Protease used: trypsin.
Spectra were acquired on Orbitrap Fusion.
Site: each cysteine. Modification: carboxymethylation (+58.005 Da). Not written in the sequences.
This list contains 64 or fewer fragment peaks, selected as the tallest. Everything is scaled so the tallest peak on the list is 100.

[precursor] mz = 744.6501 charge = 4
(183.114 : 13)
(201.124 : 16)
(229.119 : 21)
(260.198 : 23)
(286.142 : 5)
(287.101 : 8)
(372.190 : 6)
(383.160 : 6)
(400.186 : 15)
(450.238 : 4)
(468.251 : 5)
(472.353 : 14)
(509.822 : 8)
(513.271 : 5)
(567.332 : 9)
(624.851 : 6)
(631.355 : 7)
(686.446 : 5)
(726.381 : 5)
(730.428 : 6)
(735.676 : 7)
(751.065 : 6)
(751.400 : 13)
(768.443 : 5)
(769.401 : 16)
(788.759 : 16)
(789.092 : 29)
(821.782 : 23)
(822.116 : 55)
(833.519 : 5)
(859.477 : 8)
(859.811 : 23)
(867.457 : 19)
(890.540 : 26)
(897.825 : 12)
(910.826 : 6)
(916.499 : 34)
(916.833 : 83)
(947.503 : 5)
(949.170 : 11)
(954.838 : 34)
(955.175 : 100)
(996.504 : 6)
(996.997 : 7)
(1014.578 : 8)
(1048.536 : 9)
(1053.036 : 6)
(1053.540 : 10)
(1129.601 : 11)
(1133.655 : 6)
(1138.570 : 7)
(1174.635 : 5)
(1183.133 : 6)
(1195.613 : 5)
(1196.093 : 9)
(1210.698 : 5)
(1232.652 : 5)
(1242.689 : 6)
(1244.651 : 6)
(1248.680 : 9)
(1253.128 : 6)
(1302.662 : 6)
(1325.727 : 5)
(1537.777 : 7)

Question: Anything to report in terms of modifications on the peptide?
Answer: No, there is none to report.

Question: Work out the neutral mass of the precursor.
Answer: 2974.571 Da, which is the difference m/z − 1.00728 multiplied by 4.

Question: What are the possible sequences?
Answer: IDGNLVIRPYTPVSSDDDKGFVDLVIK
Probability correct: 0.99

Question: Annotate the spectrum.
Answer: y26+++ isotope = 955.175 | y25+++ isotope = 916.833 | y22+++ isotope = 822.116 | y25+++ = 916.499 | y26+++ = 954.838 | y21+++ isotope = 789.092 | y8 = 890.540 | y2 = 260.198 | y22+++ = 821.782 | y23+++ isotope = 859.811 | b2 = 229.119 | y16++ = 867.457 | a2 = 201.124 | y21+++ = 788.759 | y14++ = 769.401 | b4 = 400.186 | y4 = 472.353 | y20+++ isotope = 751.400 | y10++ = 567.332 | y23+++ = 859.477 | internal-DGN = 287.101 | y9++ = 509.822 | y14 = 1537.777 | b11 = 1242.689 | y20+++ = 751.065 | y11++ = 624.851 | y10 = 1133.655 | a4 = 372.190 | b4-NH3 = 383.160 | y6 = 686.446 | b5 = 513.271 | y7 = 833.519 | b3 = 286.142

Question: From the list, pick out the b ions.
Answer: b2, b3, b4, b5 and b11.

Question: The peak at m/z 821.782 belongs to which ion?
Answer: It is y22+++ at m/z 821.782: the last 22 residues (VIRPYTPVSSDDDKGFVDLVIK), charge 3+.

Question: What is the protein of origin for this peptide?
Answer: NADH-cytochrome b5 reductase 3 (CYB5R3, P83686), residues 56 to 82 (other genes whose proteins hold it: 7).

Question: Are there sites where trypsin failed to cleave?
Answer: Cleavage did not occur after K19; the total is 1.